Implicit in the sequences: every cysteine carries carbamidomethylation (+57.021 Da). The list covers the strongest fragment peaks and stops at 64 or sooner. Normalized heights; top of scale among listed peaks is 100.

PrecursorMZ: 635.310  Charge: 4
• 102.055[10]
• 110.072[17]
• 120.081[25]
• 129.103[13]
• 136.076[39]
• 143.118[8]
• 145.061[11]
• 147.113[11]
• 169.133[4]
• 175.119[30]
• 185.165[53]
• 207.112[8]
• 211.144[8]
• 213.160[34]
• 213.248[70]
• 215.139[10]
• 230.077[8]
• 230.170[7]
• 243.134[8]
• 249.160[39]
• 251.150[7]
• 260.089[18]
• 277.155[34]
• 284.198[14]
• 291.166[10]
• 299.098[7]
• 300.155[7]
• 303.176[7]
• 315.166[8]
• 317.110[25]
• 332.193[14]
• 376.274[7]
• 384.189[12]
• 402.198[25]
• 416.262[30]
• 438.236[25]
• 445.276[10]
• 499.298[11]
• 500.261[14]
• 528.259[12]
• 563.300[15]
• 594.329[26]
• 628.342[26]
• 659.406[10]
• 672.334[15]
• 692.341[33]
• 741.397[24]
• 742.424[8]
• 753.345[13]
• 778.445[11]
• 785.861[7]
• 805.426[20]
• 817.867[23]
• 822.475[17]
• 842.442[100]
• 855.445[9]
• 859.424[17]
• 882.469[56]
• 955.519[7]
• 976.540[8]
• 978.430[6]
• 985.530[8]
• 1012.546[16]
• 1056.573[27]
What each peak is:
175.119 → y(1) +R
303.176 → y(2) +Q
416.262 → y(3) +L
563.300 → y(4) +M(+15.99)
692.341 → y(5) +E
805.426 → y(6) +L
277.155 → b(2) +IY
528.259 → b(4) +NH
859.424 → b(7) +PPH
753.345 → b(13)^2
817.867 → b(14)^2 +E
499.298 → y(4)-64
628.342 → y(5)-64
249.160 → a(2)
500.261 → a(4)
102.055 → immonium E
110.072 → immonium H
136.076 → immonium Y
Assignment: IYNHPPHPTM(+15.99)SVDEVLEM(+15.99)LQR
Confidence: almost certain
Alternative assignments: nothing close
Mods: oxidation on M10 and oxidation on M18
Elemental formula: C110H172N30O35S2
Cleavages seen: 11 of 20
Order not shown by the fragments: I1-Y2, N3-H4, P5-H7, P8-D13

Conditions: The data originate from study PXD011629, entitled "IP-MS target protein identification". Antibody cross-linked to CNBr-activated Sepharose 4B, pull-down from membrane or nuclear extracts; target band excised from Coomassie-stained SDS-PAGE, in-gel digested; LC-MS/MS on Q Exactive or LTQ Orbitrap Velos. The sample: material: SDS-PAGE gel band of immunoprecipitate; treatment: immunoprecipitation with monoclonal antibody; extract: antibody pull-down, in-gel digest. Digest: trypsin. Fragmentation method: HCD.